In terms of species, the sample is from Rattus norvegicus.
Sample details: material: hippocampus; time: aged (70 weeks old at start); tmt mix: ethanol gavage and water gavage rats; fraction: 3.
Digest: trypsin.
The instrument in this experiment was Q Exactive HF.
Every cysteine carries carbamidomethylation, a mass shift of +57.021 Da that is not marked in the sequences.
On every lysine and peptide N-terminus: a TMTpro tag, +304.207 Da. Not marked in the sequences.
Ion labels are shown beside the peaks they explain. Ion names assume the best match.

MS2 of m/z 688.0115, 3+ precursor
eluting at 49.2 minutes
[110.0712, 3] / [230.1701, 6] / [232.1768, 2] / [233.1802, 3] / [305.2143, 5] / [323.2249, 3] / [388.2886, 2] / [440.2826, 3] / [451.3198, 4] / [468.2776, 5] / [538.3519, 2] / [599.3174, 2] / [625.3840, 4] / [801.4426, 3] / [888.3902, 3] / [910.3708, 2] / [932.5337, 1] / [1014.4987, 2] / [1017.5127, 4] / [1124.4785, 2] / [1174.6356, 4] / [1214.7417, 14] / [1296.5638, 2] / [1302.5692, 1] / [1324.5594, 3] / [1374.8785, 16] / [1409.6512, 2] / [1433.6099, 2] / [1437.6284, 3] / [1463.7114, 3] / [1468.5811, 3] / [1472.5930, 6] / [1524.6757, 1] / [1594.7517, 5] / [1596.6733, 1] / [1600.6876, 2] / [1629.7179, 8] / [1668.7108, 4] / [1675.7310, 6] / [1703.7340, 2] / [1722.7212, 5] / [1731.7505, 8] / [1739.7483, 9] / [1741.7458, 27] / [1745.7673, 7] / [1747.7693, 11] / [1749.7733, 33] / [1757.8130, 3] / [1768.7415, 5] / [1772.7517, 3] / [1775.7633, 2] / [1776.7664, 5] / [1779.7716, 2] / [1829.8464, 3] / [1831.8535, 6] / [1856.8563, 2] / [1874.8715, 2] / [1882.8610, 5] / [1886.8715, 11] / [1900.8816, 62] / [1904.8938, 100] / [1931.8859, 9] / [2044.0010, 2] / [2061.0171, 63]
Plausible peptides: not identified
Precursor neutral mass: 2061.013 Da